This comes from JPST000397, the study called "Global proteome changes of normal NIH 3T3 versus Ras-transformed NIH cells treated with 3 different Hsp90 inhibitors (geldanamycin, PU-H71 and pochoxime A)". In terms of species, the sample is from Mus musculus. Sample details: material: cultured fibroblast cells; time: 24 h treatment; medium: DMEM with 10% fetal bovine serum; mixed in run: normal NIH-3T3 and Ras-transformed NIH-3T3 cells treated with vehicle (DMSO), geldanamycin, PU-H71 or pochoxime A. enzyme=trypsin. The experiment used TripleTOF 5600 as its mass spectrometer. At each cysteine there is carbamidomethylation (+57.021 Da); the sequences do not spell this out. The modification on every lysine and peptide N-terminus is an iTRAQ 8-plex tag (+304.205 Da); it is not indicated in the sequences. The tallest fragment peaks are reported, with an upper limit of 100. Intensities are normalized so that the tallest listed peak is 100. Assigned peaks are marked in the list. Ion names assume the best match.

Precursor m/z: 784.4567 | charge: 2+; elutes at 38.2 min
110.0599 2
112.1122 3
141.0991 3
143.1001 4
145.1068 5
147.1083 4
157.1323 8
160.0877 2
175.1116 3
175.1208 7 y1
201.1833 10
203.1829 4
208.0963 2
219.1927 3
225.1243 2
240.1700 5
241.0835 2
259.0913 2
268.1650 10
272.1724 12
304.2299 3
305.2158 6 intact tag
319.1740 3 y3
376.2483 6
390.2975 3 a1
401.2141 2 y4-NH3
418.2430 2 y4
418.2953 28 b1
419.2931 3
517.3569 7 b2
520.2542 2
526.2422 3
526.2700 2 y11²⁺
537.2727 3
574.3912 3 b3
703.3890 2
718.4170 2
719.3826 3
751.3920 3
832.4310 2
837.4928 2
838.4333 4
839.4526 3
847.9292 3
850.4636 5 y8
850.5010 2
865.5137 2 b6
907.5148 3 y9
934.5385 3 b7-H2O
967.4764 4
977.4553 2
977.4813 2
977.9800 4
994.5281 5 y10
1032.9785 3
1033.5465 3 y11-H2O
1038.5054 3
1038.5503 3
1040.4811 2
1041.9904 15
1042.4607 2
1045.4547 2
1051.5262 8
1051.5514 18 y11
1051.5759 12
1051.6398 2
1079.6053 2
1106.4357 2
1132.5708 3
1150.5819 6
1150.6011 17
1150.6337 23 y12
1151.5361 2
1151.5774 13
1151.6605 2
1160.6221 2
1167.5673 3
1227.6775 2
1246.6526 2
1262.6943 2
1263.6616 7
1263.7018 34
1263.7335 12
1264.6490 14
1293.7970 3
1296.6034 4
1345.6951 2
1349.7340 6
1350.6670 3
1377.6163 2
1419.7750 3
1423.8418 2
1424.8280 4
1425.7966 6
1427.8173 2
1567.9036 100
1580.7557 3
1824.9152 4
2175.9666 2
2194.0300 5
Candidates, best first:
  LVGSGFSVVVGSR: 0.99
Formula: C63[13C]7H118N19[15N]O20
Calculated mass: 1566.9036 Da
Error: -3.1 ppm
Share of listed intensity explained: 21%
Protein match: Metalloreductase STEAP3 (Steap3, Q8CI59)
Location: 47-59
Protein's organism: Mus musculus